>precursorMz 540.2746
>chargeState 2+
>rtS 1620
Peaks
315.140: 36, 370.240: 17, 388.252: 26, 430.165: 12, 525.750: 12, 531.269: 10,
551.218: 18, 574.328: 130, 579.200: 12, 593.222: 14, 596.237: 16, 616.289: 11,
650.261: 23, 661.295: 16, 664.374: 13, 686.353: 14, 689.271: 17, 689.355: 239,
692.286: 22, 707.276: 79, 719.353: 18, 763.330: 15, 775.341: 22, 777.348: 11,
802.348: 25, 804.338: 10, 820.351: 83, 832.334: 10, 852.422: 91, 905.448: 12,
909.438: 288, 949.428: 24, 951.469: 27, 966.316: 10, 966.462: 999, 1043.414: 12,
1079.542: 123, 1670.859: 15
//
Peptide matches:
1. IGGYDWQIK [firm]
PTMs: none
Formula: C51H74N12O14
Precursor mass error: -9.3 ppm
Share of listed intensity explained: 84%
Bonds covered: 7 of 8
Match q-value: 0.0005
Observed mass: 1078.535 Da
Residues whose order the peaks leave open: I8-K9
Peak identities: 388.252 [y3], 574.328 [y4], 689.355 [y5], 852.422 [y6], 909.438 [y7], 966.462 [y8], 692.286 [b6], 820.351 [b7], 370.240 [y3-H2O], 949.428 [y8-NH3], 802.348 [b7-H2O], 531.269 [p-H2O 2+], 1079.542 [p], 315.140 [internal WQ], 430.165 [internal DWQ]

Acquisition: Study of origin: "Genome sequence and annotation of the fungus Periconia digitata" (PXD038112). Organism(s): Periconia digitata. Sample details: strain: Y3 (CNCM I-4278); material: mycelium. Proteins were digested with trypsin. Spectrometer: timsTOF Pro.